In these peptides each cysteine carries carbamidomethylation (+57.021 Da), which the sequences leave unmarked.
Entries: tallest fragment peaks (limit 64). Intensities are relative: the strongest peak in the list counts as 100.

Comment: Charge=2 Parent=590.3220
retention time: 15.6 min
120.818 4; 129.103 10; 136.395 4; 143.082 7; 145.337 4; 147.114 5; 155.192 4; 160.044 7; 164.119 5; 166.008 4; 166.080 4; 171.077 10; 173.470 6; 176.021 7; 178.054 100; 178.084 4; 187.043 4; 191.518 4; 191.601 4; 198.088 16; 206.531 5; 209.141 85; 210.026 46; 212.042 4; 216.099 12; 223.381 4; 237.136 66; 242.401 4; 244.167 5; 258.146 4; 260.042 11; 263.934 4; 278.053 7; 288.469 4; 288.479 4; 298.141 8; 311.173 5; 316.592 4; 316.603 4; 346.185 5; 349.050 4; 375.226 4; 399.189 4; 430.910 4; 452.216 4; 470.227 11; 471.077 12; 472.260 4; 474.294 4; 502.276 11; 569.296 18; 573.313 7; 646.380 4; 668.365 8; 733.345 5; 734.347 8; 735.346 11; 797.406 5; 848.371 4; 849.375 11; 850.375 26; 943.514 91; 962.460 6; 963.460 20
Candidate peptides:
  HVPAETAVVEK	almost certain
Mods: none
Elemental formula: C52H86N14O17
Calculated mass: 1178.6295 Da
Mass error: -0.1 ppm
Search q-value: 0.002
Protein's organism: Kuenenia stuttgartiensis
Explained peaks:
943.514  y9
209.141  a2
237.136  b2
569.296  internal PAETAV
470.227  internal PAETA
129.103  y1-H2O
298.141  internal PAE
147.114  y1
472.260  y9 2+
646.380  y6
375.226  y3
474.294  y4
258.146  y2-H2O
399.189  internal PAET

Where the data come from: The sample was sourced from Candidatus Kuenenia stuttgartensis. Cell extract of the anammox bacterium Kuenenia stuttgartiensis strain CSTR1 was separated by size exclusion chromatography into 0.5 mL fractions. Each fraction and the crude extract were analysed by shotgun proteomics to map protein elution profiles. Sample details: run type: fraction series; strain: CSTR1; material: cell extract; extract: size exclusion fraction F3 (0.5 mL); fraction: F3. Digest: trypsin. Which instrument and fragmentation? Orbitrap Fusion and HCD.